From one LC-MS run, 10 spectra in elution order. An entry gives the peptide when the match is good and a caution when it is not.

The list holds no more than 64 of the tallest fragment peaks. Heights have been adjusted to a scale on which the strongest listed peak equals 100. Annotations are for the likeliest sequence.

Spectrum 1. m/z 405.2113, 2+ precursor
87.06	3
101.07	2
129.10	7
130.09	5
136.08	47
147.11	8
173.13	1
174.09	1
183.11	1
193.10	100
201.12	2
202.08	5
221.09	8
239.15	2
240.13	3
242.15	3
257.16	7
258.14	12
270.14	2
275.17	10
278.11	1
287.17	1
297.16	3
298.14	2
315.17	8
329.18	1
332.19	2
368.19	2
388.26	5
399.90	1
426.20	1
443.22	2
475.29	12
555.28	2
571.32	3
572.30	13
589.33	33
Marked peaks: [(193.10, "a2"), (136.08, "imm(Y)"), (589.33, "y5"), (572.30, "y5-NH3"), (258.14, "y2-NH3"), (475.29, "y4"), (275.17, "y2"), (221.09, "b2"), (315.17, "internal NSL"), (147.11, "y1"), (129.10, "y1-H2O"), (257.16, "y2-H2O"), (388.26, "y3"), (202.08, "internal NS"), (130.09, "y1-NH3"), (87.06, "imm(N)"), (297.16, "internal NSL-H2O"), (242.15, "internal LQ"), (571.32, "y5-H2O"), (201.12, "internal SL"), (101.07, "imm(Q)"), (368.19, "y6-NH3 2+"), (443.22, "internal NSLQ"), (278.11, "internal YN"), (174.09, "internal NS-CO"), (173.13, "internal SL-CO"), (329.18, "internal SLQ"), (183.11, "internal SL-H2O")]
Match: GYNSLQK (confidence 99%)
Chemical formula: C35H56N10O12

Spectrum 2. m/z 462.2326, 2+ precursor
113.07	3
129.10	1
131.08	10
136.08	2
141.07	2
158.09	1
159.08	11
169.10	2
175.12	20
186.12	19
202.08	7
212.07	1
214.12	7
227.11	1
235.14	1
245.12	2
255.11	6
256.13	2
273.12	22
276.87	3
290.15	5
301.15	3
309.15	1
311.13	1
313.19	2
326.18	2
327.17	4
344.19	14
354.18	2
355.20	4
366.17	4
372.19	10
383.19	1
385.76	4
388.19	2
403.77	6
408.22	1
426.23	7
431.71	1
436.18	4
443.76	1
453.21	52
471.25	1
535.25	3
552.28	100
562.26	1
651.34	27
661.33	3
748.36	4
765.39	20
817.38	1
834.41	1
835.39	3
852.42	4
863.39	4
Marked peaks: [(552.28, "y4"), (453.21, "y3"), (651.34, "y5"), (273.12, "b3"), (175.12, "y1"), (765.39, "y6"), (186.12, "internal NV-CO"), (344.19, "a4"), (159.08, "b2"), (131.08, "a2"), (372.19, "b4"), (202.08, "internal SN"), (214.12, "internal NV"), (255.11, "b3-H2O"), (290.15, "y2"), (748.36, "y6-NH3"), (436.18, "y3-NH3"), (852.42, "y7"), (835.39, "y7-NH3"), (301.15, "internal SNV"), (535.25, "y4-NH3"), (313.19, "internal NVV"), (245.12, "a3"), (136.08, "imm(Y)"), (354.18, "b4-H2O"), (141.07, "b2-H2O"), (383.19, "y6 2+"), (834.41, "y7-H2O"), (471.25, "b5"), (158.09, "y1-NH3")]
Match: ASNVVYDR (confidence 99%)
Chemical formula: C39H62N12O14

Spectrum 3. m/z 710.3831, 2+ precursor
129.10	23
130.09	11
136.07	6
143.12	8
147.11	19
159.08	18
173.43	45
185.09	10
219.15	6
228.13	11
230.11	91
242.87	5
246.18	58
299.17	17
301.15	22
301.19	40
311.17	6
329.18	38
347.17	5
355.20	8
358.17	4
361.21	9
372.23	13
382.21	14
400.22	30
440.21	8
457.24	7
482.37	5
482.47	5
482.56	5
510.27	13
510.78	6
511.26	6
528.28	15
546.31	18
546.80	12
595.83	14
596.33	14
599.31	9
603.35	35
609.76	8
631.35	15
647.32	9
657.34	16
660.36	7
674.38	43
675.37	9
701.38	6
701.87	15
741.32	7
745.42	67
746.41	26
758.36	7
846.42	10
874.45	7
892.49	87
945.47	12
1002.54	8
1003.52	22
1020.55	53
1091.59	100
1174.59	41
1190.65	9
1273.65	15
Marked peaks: [(1091.59, "y11"), (230.11, "b3"), (892.49, "y9"), (745.42, "y8"), (246.18, "y2"), (1020.55, "y10"), (674.38, "y7"), (1174.59, "b13"), (301.19, "a4"), (329.18, "b4"), (603.35, "y6"), (400.22, "b5"), (129.10, "y1-H2O"), (1003.52, "y10-NH3"), (301.15, "internal GKD"), (147.11, "y1"), (159.08, "b2"), (299.17, "internal VAQ"), (657.34, "b7-H2O"), (528.28, "b6"), (631.35, "y13 2+"), (701.87, "parent-NH3 2+"), (1273.65, "b14"), (596.33, "y12 2+ M+1"), (595.83, "y12 2+"), (382.21, "b5-H2O"), (372.23, "a5"), (510.27, "b6-H2O"), (130.09, "y1-NH3"), (228.13, "internal GAV"), (1190.65, "y12"), (361.21, "y3"), (1002.54, "y10-H2O"), (874.45, "b10"), (510.78, "y10 2+"), (311.17, "b4-H2O"), (701.38, "parent-H2O 2+"), (347.17, "internal AQF"), (358.17, "internal GGKD")]
Match: TGAVAQFAAGGKDVK (confidence 99%)
Chemical formula: C62H102N18O20

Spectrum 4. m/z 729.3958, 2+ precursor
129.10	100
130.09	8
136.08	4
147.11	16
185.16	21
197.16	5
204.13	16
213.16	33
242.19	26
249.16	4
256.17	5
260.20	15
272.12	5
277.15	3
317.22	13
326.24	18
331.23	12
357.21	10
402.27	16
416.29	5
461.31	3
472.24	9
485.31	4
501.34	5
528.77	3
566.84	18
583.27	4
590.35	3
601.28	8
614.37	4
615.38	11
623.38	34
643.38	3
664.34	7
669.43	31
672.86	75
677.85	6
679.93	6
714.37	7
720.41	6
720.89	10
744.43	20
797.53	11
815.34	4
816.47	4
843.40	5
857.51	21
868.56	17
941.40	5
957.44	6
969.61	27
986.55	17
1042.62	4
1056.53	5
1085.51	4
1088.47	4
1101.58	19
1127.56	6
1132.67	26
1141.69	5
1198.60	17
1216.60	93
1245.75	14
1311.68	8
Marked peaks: [(129.10, "y1-H2O"), (1216.60, "y11"), (672.86, "y12 2+"), (242.19, "b2"), (857.51, "y8"), (744.43, "y7"), (1101.58, "y10"), (986.55, "y9"), (1198.60, "b11"), (147.11, "y1"), (402.27, "y4"), (260.20, "y2"), (331.23, "y3"), (615.38, "y6"), (357.21, "b3"), (472.24, "b4"), (130.09, "y1-NH3"), (601.28, "b5"), (1311.68, "b12"), (664.34, "y12-NH3 2+"), (714.37, "b6"), (1127.56, "b10"), (501.34, "y5"), (1056.53, "b9"), (256.17, "internal AAL"), (843.40, "b7"), (583.27, "b5-H2O"), (528.77, "b9 2+")]
Match: IKDDELENVAALK (confidence 99%)
Chemical formula: C63H108N16O23
Probable co-eluting peptide: VIIYTAKPGVVIGK/2 at m/z 729.46, with y2 204.13, b2 213.16, y3 317.22, b3 326.24, y4 416.29, b5 590.35, y7 669.43, y8 797.53, y9 868.56, y10 969.61, b10 1042.62, y11 1132.67, b11 1141.69, y12 1245.75

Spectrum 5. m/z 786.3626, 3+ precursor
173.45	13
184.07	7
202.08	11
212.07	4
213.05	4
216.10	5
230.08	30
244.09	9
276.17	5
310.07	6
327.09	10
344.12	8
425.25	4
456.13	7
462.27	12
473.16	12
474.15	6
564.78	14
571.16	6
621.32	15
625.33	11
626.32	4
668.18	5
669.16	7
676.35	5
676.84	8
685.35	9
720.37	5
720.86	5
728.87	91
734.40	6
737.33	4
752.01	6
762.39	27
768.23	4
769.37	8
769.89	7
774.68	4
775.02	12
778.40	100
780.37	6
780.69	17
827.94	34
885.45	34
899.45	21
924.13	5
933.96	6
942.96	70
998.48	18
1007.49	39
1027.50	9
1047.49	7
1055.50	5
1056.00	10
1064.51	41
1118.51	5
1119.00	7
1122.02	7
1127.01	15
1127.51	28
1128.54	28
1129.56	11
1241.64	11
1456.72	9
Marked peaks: [(778.40, "y13 2+"), (728.87, "y12 2+"), (942.96, "y16 2+"), (1064.51, "y18 2+"), (1007.49, "y17 2+"), (885.45, "y15 2+"), (827.94, "y14 2+"), (230.08, "b2"), (762.39, "y6"), (899.45, "y7"), (998.48, "y17-H2O 2+"), (780.69, "parent-NH3 3+"), (621.32, "y10 2+"), (564.78, "y9 2+"), (462.27, "y4"), (473.16, "b4"), (625.33, "y5"), (1241.64, "y10"), (202.08, "a2"), (1056.00, "y18-NH3 2+"), (327.09, "b3-NH3"), (244.09, "internal NE"), (1027.50, "y8"), (685.35, "y11 2+"), (1456.72, "y12"), (344.12, "b3"), (676.84, "y11-NH3 2+"), (1122.02, "y19 2+"), (456.13, "b4-NH3"), (769.89, "y13-NH3 2+"), (474.15, "internal DNED"), (780.37, "parent-H2O 3+"), (571.16, "b5-NH3"), (933.96, "y16-H2O 2+"), (1055.50, "y18-H2O 2+"), (676.35, "y11-H2O 2+"), (276.17, "y2"), (216.10, "internal SQ"), (212.07, "b2-H2O"), (213.05, "b2-NH3")]
Match: NDNEDDVVSQLTQHHYSVTR (confidence 99%)
Chemical formula: C97H149N31O38

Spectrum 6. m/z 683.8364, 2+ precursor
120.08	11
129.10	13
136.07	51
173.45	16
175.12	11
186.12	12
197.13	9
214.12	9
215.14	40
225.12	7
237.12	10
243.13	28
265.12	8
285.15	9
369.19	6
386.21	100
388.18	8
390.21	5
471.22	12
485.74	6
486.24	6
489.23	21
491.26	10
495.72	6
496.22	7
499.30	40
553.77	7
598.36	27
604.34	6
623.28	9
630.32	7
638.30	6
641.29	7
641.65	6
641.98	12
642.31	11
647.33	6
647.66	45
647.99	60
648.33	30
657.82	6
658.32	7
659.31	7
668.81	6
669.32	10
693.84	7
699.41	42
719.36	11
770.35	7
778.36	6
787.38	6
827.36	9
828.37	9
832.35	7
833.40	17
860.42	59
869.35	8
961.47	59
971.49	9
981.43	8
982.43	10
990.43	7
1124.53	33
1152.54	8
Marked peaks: [(386.21, "y3"), (961.47, "y8"), (860.42, "y7"), (136.07, "imm(Y)"), (699.41, "y6"), (215.14, "a2"), (499.30, "y4"), (1124.53, "y9"), (243.13, "b2"), (598.36, "y5"), (489.23, "b4-H2O"), (175.12, "y1"), (237.12, "internal YT-CO"), (265.12, "internal YT"), (388.18, "b3-H2O"), (553.77, "y9-H2O 2+"), (225.12, "b2-H2O"), (369.19, "y3-NH3")]
Match: ELYTC[+58.0055]TVIPNR (confidence 90%)

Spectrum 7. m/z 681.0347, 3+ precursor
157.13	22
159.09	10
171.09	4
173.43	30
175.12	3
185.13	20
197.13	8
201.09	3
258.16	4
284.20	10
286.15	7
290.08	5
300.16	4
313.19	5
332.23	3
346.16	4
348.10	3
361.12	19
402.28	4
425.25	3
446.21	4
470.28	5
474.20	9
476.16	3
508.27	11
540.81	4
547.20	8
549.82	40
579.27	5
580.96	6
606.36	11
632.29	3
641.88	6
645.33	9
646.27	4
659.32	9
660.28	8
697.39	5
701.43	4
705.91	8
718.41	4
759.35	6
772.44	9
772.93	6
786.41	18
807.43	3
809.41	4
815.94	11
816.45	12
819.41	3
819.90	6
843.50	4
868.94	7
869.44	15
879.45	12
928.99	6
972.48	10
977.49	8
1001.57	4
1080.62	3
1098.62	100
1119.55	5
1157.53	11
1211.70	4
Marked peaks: [(1098.62, "y11"), (549.82, "y11 2+"), (157.13, "a2"), (185.13, "b2"), (361.12, "internal C[+58.0055]QA"), (786.41, "y15 2+"), (879.45, "y16 2+"), (606.36, "y12 2+"), (284.20, "b3"), (159.09, "imm(W)"), (474.20, "internal C[+58.0055]QAI"), (705.91, "y14 2+"), (547.20, "internal WC[+58.0055]QA"), (286.15, "internal VW"), (928.99, "y17 2+"), (641.88, "y13 2+"), (759.35, "b6"), (697.39, "y14-NH3 2+"), (313.19, "internal QAI"), (290.08, "internal C[+58.0055]Q"), (470.28, "b4"), (402.28, "y3"), (1211.70, "y12"), (701.43, "y6"), (1001.57, "y10"), (258.16, "internal VW-CO"), (540.81, "y11-H2O 2+"), (300.16, "internal AID"), (843.50, "y8"), (175.12, "y1"), (476.16, "internal WC[+58.0055]Q"), (348.10, "internal WC[+58.0055]")]
Match: AIVWC[+58.0055]QAIPGTAAAIDKVR (confidence 90%)

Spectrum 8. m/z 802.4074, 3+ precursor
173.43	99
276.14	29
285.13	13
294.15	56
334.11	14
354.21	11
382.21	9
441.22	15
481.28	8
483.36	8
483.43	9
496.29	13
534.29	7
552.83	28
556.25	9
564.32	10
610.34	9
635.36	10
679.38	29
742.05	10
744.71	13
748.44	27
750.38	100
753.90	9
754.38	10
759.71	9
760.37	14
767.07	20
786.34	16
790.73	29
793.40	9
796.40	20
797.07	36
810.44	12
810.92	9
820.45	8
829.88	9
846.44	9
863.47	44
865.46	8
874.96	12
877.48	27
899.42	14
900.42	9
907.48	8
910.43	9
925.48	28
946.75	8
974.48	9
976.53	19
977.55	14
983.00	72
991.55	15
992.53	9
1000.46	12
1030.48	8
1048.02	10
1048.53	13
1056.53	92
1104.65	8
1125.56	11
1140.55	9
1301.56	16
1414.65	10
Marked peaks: [(750.38, "y19 3+"), (1056.53, "b19 2+"), (983.00, "y17 2+"), (294.15, "b3"), (863.47, "y7"), (276.14, "b3-H2O"), (552.83, "y9 2+"), (925.48, "y16 2+"), (748.44, "y6"), (796.40, "parent-H2O 3+"), (786.34, "b7"), (1301.56, "b12"), (441.22, "b4"), (899.42, "b8"), (285.13, "internal HF"), (496.29, "y8 2+"), (874.96, "y15 2+"), (810.44, "y14 2+"), (1000.46, "b9"), (564.32, "y4"), (1048.02, "b19-NH3 2+"), (1414.65, "b13"), (635.36, "y5"), (610.34, "y10 2+"), (846.44, "y7-NH3"), (974.48, "y17-NH3 2+"), (753.90, "y13 2+"), (556.25, "b5"), (1104.65, "y9")]
Match: GVHFDTELTADDLKDLANRFK (confidence 99%)
Chemical formula: C106H165N29O35

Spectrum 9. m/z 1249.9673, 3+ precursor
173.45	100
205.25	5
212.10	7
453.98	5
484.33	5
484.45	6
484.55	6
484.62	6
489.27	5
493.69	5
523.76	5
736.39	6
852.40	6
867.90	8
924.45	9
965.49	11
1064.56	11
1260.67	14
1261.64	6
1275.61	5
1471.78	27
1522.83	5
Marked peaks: [(1471.78, "y13"), (1260.67, "y11"), (965.49, "y8"), (1064.56, "y9"), (924.45, "b17 2+"), (867.90, "b16 2+"), (852.40, "y7"), (736.39, "y13 2+")]
Match: ATLDTIEEGEM(ox)TKDLALITTNPNPVVLNSEDFIK (confidence 60%)

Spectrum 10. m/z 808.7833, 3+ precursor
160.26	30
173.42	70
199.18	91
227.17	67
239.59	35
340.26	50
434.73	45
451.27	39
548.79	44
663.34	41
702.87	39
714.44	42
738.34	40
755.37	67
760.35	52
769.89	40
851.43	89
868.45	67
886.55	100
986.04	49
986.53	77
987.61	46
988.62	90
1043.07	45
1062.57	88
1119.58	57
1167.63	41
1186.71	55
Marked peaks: [(886.55, "y8"), (851.43, "b7-NH3"), (755.37, "b6"), (868.45, "b7"), (1186.71, "y11"), (987.61, "y9"), (738.34, "b6-NH3")]
Match: QLEQQQLIDAAAQTVSILVIDK (confidence 60%)

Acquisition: Protein digestion was performed with trypsin. Note that the instrument was Orbitrap Fusion.